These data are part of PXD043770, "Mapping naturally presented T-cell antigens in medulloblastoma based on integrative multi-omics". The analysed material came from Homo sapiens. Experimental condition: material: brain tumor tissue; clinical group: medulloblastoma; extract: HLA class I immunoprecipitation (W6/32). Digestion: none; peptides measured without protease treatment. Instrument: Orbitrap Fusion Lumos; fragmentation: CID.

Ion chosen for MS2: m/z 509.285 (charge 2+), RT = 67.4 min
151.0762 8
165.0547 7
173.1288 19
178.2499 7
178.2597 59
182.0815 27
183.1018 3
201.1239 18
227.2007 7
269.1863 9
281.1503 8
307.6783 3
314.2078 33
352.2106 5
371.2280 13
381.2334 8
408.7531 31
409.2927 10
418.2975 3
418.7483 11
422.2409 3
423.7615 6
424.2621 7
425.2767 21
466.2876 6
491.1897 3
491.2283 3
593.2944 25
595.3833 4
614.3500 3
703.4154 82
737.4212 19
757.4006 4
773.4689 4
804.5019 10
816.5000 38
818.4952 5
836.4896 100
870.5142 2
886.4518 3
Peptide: LPTLPSQVY
Match probability: 90%
Modified residues: none | Molecular formula: C48H76N10O14 | Theoretical neutral mass: 1016.5542 Da | Share of listed intensity explained: 31% | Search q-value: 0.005 | Taxon: Homo sapiens
Ion assignments:
ion	m/z
y1	182.0815
y2	281.1503
y5	593.2944
b4	425.2767
b7	737.4212
b8	836.4896
Further peaks fit a co-eluting peptide: SILPAIFQK, charge 2, m/z 508.81; its peaks: b2 201.1239, b3 314.2078, y3 422.2409, b6 595.3833, y6 703.4154, y7 816.5000, b8 870.5142